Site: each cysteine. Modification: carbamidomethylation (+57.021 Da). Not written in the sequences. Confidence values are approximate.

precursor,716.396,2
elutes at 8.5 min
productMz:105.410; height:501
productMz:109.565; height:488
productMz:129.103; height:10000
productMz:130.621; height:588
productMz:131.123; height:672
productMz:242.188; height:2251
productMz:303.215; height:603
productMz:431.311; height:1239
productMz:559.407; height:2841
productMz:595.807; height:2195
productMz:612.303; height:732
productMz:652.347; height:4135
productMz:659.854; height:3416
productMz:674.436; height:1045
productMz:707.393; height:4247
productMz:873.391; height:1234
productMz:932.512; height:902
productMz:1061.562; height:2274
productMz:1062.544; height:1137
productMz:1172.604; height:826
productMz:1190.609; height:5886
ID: LKEEEEDKKRK, 99%
Mods: none
Molecular formula: C60H106N18O22
Source protein: Calreticulin (CALR, P27797)
Protein's organism: Homo sapiens
Precursor neutral mass: 1430.777 Da
Residues the ladder does not order: R10-K11
Assigned peaks:
y1-H2O 129.10
b2 242.19
y2 303.22
y3 431.31
y4 559.41
y9²⁺ 595.81
y10²⁺ 659.85
y5 674.44
precursor-H2O²⁺ 707.39
b7 873.39
y8 1061.56
y9-H2O 1172.60
y9 1190.61

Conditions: Sampled organism(s): Homo sapiens. Sample conditions: material: cell line; strain: PEO1. Protease used: trypsin. The peptide ions were fragmented by HCD.